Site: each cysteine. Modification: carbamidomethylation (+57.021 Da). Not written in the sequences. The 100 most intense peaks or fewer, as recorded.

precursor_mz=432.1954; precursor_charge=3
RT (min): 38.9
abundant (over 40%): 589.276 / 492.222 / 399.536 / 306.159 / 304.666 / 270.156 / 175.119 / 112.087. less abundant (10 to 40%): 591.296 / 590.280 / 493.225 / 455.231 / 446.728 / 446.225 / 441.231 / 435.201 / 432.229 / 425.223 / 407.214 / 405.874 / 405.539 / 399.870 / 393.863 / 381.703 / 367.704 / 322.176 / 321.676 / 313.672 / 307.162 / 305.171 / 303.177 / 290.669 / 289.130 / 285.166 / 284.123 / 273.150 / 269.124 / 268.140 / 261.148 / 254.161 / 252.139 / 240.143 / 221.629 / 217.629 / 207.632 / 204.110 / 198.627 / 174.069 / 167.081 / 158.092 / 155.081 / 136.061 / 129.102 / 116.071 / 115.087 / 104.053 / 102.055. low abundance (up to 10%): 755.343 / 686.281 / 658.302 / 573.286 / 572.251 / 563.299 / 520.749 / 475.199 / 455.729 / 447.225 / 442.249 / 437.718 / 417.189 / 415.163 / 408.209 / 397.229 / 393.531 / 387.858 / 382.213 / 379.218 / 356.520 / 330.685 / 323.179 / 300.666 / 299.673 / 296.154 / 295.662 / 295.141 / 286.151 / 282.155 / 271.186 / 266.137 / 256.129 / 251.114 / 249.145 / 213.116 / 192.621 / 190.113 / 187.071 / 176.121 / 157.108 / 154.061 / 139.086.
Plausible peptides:
  ERRPS[Phospho]PGEMR: 0.99
Monoisotopic mass: 1293.5649 Da
Backbone bonds with an ion: 8 of 9
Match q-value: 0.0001
Protein match: Phostensin (PPP1R18, Q6NYC8)
Position in protein: 121-130
Organism: Homo sapiens
Measured neutral mass: 1293.564 Da
Residues the ladder does not order: E1-R2
What each peak is: 102.06 = a(1), 104.05 = imm M, 112.09 = imm R-NH3, 155.08 = internal PG, 157.11 = y(1)-H2O, 158.09 = y(1)-NH3, 175.12 = y(1), 176.12 = y(1) 13C, 187.07 = internal GE, 213.12 = b(3)-NH3²⁺, 221.63 = b(3)²⁺, 254.16 = internal RP, 261.15 = b(4)-H2O²⁺, 268.14 = b(2)-H2O, 269.12 = b(2)-NH3, 270.16 = b(4)²⁺, 284.12 = internal PGE, 286.15 = b(2), 289.13 = y(2)-NH3, 295.14 = y(5)²⁺, 304.67 = b(5)-H3PO4²⁺, 305.17 = b(5)-H3PO4²⁺ 13C, 306.16 = y(2), 307.16 = y(2) 13C, 381.70 = b(7)-H3PO4²⁺, 399.54 = precursor-H3PO4³⁺, 399.87 = precursor-H3PO4³⁺ 13C, 415.16 = internal PGEM, 417.19 = y(3)-H2O, 425.22 = b(3)-NH3, 435.20 = y(3), 442.25 = b(3), 446.23 = b(8)-H3PO4²⁺, 446.73 = b(8)-H3PO4²⁺ 13C, 475.20 = y(4)-NH3, 492.22 = y(4), 493.23 = y(4) 13C, 572.25 = y(5)-NH3, 589.28 = y(5), 590.28 = y(5) 13C, 658.30 = y(6)-H3PO4, 755.34 = y(7)-H3PO4

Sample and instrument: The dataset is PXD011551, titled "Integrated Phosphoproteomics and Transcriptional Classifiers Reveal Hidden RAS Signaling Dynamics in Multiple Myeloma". The biological source of the sample is Homo sapiens. Conditions of this sample: health: multiple myeloma; strain: MM.1S; extract: phosphopeptide enrichment (Fe3+-IMAC). Proteolysis: trypsin. MS2 spectra: HCD, acquired on Q Exactive Plus.